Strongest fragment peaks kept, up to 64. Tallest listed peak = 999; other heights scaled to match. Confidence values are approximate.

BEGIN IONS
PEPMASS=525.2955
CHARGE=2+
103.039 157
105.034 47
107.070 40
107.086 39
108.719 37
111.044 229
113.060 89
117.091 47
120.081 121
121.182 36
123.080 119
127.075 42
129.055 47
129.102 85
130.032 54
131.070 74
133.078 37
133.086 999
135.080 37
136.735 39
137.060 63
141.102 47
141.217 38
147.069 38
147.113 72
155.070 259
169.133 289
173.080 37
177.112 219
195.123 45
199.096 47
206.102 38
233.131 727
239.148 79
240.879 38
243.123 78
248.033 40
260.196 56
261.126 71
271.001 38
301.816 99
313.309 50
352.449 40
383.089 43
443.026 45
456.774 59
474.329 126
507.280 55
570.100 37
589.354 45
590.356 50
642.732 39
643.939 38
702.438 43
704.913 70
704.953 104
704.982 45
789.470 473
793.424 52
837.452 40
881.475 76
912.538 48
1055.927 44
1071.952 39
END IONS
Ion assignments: 129.102: y1-H2O, 147.113: y1, 233.131: a2, 260.196: y2, 261.126: b2, 474.329: y4, 589.354: y5, 702.438: y6, 789.470: y7
Leading candidate: M(ox)ISIDLTLK
Conf.: 90%
Alternatives: none found
Mods: oxidation on M1
Precursor mass error: -7.0 ppm
Share of listed intensity explained: 26%
Backbone bonds with an ion: 6 of 8
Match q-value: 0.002
Protein: UPF0367 protein ssl1972 (ssl1972, P72925)
Position in protein: 1-9
Precursor neutral mass: 1048.576 Da
Order taken from the database: M1-I2, L6-T7

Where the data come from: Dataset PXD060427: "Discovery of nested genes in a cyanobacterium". The sample derives from Synechocystis sp. PCC 6803. Conditions of this sample: strain: PCC 6803 wild type; material: cells; genotype: wild type carrying rhamnose-inducible FLAG-tagged protein plasmid; medium: CD medium, high-density cultivation; time: 24 h after rhamnose induction; extract: anti-FLAG co-immunoprecipitation eluate. The enzyme used for digestion was trypsin. Acquired on Q Exactive HF. Fragments with a clear isotope pattern were recalculated as singly charged ions.